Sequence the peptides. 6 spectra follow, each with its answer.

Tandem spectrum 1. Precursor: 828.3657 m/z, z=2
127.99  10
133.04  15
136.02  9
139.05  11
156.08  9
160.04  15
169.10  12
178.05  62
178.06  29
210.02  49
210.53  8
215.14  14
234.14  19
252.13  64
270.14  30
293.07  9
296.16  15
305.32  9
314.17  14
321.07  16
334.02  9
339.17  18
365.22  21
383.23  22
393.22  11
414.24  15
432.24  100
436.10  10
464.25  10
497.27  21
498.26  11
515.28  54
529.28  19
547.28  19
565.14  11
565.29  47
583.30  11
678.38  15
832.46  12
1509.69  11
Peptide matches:
#1 C(cam)C(cam)DETGTSSLLPTSK | 90%
Modified residues: carbamidomethylation on C1 and carbamidomethylation on C2 | Chemical formula: C65H110N18O28S2 | Matched intensity: 24% | Cleavages seen: 6 of 14 | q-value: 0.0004 | Source protein: Acrosomal protein KIAA1210 (Kiaa1210, E9Q0C6) | Species: Mus musculus | Neutral mass: 1654.717 Da
Explained peaks:
127.99  10 = none
133.04  15 = a1+
136.02  9 = none
139.05  11 = none
156.08  9 = none
160.04  15 = none
169.10  12 = none
178.05  62 = none
178.06  29 = none
210.02  49 = none
210.53  8 = none
215.14  14 = none
234.14  19 = y2+
252.13  64 = none
270.14  30 = none
293.07  9 = a2+
296.16  15 = none
305.32  9 = none
314.17  14 = none
321.07  16 = b2+
334.02  9 = none
339.17  18 = none
365.22  21 = none
383.23  22 = none
393.22  11 = none
414.24  15 = y4-H2O+
432.24  100 = y4+
436.10  10 = b3+
464.25  10 = none
497.27  21 = none
498.26  11 = none
515.28  54 = none
529.28  19 = none
547.28  19 = none
565.14  11 = b4+
565.29  47 = none
583.30  11 = none
678.38  15 = none
832.46  12 = y8+
1509.69  11 = none

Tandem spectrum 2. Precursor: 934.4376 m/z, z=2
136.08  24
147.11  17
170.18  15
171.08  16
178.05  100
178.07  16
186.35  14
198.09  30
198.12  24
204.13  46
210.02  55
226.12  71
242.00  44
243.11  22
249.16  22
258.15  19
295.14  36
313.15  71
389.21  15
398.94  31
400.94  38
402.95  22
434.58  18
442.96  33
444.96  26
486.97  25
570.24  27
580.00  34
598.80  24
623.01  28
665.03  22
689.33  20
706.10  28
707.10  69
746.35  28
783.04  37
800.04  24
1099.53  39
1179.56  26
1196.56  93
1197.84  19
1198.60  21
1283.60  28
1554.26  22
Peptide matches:
#1 GSQSPQSPPGAQGNWNQK | 90%
Modified residues: none | Chemical formula: C78H118N26O28 | Matched intensity: 34% | Cleavages seen: 7 of 17 | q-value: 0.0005 | Source protein: Sperm mitochondrial-associated cysteine-rich protein (Smcp, P15265) | Species: Mus musculus | Neutral mass: 1866.861 Da
Explained peaks:
136.08  24 = none
147.11  17 = y1+
170.18  15 = none
171.08  16 = none
178.05  100 = none
178.07  16 = none
186.35  14 = none
198.09  30 = none
198.12  24 = none
204.13  46 = none
210.02  55 = none
226.12  71 = internal PGA
242.00  44 = none
243.11  22 = none
249.16  22 = none
258.15  19 = y2-NH3+
295.14  36 = internal QSP-H2O
313.15  71 = internal QSP
389.21  15 = y3+
398.94  31 = none
400.94  38 = none
402.95  22 = none
434.58  18 = none
442.96  33 = none
444.96  26 = none
486.97  25 = none
570.24  27 = none
580.00  34 = none
598.80  24 = y11++
623.01  28 = none
665.03  22 = none
689.33  20 = y5+
706.10  28 = none
707.10  69 = none
746.35  28 = y6+
783.04  37 = none
800.04  24 = none
1099.53  39 = y10+
1179.56  26 = b13+
1196.56  93 = y11+
1197.84  19 = none
1198.60  21 = none
1283.60  28 = y12+
1554.26  22 = none

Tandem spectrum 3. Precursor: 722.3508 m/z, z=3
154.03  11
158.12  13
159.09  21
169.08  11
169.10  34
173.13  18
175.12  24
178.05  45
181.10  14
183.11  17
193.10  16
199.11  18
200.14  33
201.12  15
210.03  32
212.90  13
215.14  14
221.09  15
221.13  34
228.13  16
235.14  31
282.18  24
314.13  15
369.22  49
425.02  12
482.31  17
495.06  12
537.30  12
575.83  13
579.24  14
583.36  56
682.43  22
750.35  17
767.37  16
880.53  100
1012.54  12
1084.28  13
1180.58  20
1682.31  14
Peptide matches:
#1 GDFPTDC(cam)VYVMPTVTLPPR | 90%
Modified residues: carbamidomethylation on C7 | Chemical formula: C97H149N23O29S2 | Matched intensity: 32% | Cleavages seen: 6 of 18 | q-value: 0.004 | Source protein: Unconventional myosin-VIIa (Myo7a, P97479) | Species: Mus musculus | Neutral mass: 2164.031 Da
Explained peaks:
154.03  11 = none
158.12  13 = none
159.09  21 = none
169.08  11 = none
169.10  34 = none
173.13  18 = none
175.12  24 = y1+
178.05  45 = none
181.10  14 = none
183.11  17 = none
193.10  16 = none
199.11  18 = none
200.14  33 = none
201.12  15 = none
210.03  32 = none
212.90  13 = none
215.14  14 = none
221.09  15 = none
221.13  34 = none
228.13  16 = none
235.14  31 = none
282.18  24 = none
314.13  15 = internal PTD
369.22  49 = y3+
425.02  12 = none
482.31  17 = y4+
495.06  12 = none
537.30  12 = none
575.83  13 = none
579.24  14 = none
583.36  56 = y5+
682.43  22 = y6+
750.35  17 = none
767.37  16 = none
880.53  100 = y8+
1012.54  12 = none
1084.28  13 = none
1180.58  20 = none
1682.31  14 = none

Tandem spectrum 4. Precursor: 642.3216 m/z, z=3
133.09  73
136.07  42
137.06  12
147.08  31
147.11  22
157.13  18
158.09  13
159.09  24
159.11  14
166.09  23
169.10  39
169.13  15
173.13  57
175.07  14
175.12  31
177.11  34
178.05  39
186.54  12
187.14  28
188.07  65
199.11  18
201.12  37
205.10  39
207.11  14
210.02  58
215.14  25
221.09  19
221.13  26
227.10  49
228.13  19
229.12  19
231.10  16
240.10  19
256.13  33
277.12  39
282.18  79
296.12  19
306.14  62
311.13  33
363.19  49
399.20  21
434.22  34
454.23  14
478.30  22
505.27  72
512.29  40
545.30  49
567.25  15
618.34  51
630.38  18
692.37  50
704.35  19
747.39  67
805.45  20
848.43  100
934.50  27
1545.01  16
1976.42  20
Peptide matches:
#1 SSVEQALNTFTEIAASEK | 90%
Modified residues: none | Chemical formula: C82H133N21O32 | Matched intensity: 24% | Cleavages seen: 8 of 17 | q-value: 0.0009 | Source protein: Tetratricopeptide repeat protein 21B (Ttc21b, Q0HA38) | Species: Mus musculus | Neutral mass: 1923.943 Da
Explained peaks:
133.09  73 = none
136.07  42 = none
137.06  12 = none
147.08  31 = a2+
147.11  22 = y1+
157.13  18 = none
158.09  13 = none
159.09  24 = none
159.11  14 = none
166.09  23 = none
169.10  39 = none
169.13  15 = none
173.13  57 = none
175.07  14 = b2+
175.12  31 = none
177.11  34 = none
178.05  39 = none
186.54  12 = none
187.14  28 = none
188.07  65 = none
199.11  18 = none
201.12  37 = none
205.10  39 = none
207.11  14 = none
210.02  58 = none
215.14  25 = none
221.09  19 = none
221.13  26 = none
227.10  49 = none
228.13  19 = none
229.12  19 = none
231.10  16 = none
240.10  19 = none
256.13  33 = b3-H2O+
277.12  39 = none
282.18  79 = none
296.12  19 = none
306.14  62 = none
311.13  33 = none
363.19  49 = y3+
399.20  21 = none
434.22  34 = y4+
454.23  14 = none
478.30  22 = none
505.27  72 = y5+
512.29  40 = none
545.30  49 = none
567.25  15 = none
618.34  51 = y6+
630.38  18 = none
692.37  50 = none
704.35  19 = none
747.39  67 = y7+
805.45  20 = none
848.43  100 = y8+
934.50  27 = none
1545.01  16 = none
1976.42  20 = none

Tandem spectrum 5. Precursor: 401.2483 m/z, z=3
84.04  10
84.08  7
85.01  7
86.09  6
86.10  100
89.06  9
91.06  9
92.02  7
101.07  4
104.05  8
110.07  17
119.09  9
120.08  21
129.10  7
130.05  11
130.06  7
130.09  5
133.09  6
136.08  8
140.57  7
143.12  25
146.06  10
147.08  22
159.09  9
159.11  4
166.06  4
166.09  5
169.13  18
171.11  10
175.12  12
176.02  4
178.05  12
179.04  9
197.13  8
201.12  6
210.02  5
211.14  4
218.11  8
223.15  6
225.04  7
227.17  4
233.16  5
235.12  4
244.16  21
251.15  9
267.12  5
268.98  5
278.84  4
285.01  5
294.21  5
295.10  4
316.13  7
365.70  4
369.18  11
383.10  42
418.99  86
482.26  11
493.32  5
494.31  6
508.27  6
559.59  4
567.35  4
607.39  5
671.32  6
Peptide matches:
#1 IPVGDIIIHPK | 98%
Modified residues: none | Chemical formula: C57H96N14O14 | Matched intensity: 27% | Cleavages seen: 5 of 10 | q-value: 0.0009 | Source protein: Inactive serine protease 45 (Prss45, Q8K4I7) | Species: Mus musculus | Neutral mass: 1200.723 Da
Explained peaks:
84.04  10 = none
84.08  7 = imm K-NH3
85.01  7 = none
86.09  6 = none
86.10  100 = imm L/I
89.06  9 = none
91.06  9 = none
92.02  7 = none
101.07  4 = none
104.05  8 = none
110.07  17 = imm H
119.09  9 = none
120.08  21 = none
129.10  7 = y1-H2O+
130.05  11 = none
130.06  7 = none
130.09  5 = y1-NH3+
133.09  6 = none
136.08  8 = none
140.57  7 = none
143.12  25 = none
146.06  10 = none
147.08  22 = none
159.09  9 = none
159.11  4 = none
166.06  4 = none
166.09  5 = none
169.13  18 = none
171.11  10 = none
175.12  12 = none
176.02  4 = none
178.05  12 = none
179.04  9 = none
197.13  8 = none
201.12  6 = none
210.02  5 = none
211.14  4 = b2+
218.11  8 = none
223.15  6 = none
225.04  7 = none
227.17  4 = none
233.16  5 = none
235.12  4 = none
244.16  21 = y2+
251.15  9 = none
267.12  5 = none
268.98  5 = none
278.84  4 = none
285.01  5 = none
294.21  5 = none
295.10  4 = none
316.13  7 = none
365.70  4 = none
369.18  11 = internal PVGD
383.10  42 = none
418.99  86 = none
482.26  11 = b5+
493.32  5 = none
494.31  6 = y4+
508.27  6 = none
559.59  4 = none
567.35  4 = none
607.39  5 = y5+
671.32  6 = none

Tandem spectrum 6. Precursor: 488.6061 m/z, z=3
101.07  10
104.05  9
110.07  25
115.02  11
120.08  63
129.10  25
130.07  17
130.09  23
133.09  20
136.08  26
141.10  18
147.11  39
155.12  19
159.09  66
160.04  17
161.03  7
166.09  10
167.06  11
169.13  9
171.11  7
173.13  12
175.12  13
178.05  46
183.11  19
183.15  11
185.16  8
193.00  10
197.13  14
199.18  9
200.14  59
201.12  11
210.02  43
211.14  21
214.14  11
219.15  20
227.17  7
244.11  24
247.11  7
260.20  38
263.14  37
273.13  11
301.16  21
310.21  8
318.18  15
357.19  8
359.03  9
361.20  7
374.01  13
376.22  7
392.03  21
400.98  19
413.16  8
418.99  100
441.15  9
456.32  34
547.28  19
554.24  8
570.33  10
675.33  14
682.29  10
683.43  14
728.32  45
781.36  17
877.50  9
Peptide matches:
#1 NIDMGHIQVPVIK | 90%
Modified residues: none | Chemical formula: C65H110N18O18S | Matched intensity: 22% | Cleavages seen: 4 of 12 | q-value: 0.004 | Source protein: Sperm-associated antigen 16 protein (Spag16, Q8K450) | Species: Mus musculus | Neutral mass: 1462.796 Da
Explained peaks:
101.07  10 = imm Q
104.05  9 = imm M
110.07  25 = imm H
115.02  11 = none
120.08  63 = none
129.10  25 = y1-H2O+
130.07  17 = none
130.09  23 = y1-NH3+
133.09  20 = none
136.08  26 = none
141.10  18 = none
147.11  39 = y1+
155.12  19 = none
159.09  66 = none
160.04  17 = none
161.03  7 = none
166.09  10 = none
167.06  11 = none
169.13  9 = none
171.11  7 = none
173.13  12 = none
175.12  13 = none
178.05  46 = none
183.11  19 = none
183.15  11 = none
185.16  8 = none
193.00  10 = none
197.13  14 = none
199.18  9 = none
200.14  59 = a2+
201.12  11 = none
210.02  43 = none
211.14  21 = none
214.14  11 = none
219.15  20 = none
227.17  7 = none
244.11  24 = none
247.11  7 = none
260.20  38 = y2+
263.14  37 = none
273.13  11 = none
301.16  21 = none
310.21  8 = none
318.18  15 = none
357.19  8 = none
359.03  9 = none
361.20  7 = none
374.01  13 = none
376.22  7 = none
392.03  21 = none
400.98  19 = none
413.16  8 = none
418.99  100 = none
441.15  9 = none
456.32  34 = y4+
547.28  19 = none
554.24  8 = none
570.33  10 = none
675.33  14 = none
682.29  10 = none
683.43  14 = none
728.32  45 = none
781.36  17 = b7+
877.50  9 = none

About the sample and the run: Derived from Mus musculus. Proteolysis was carried out with trypsin. Measured on Q Exactive HF. Fragment m/z values are singly charged equivalents where a charge could be assigned, and as recorded otherwise.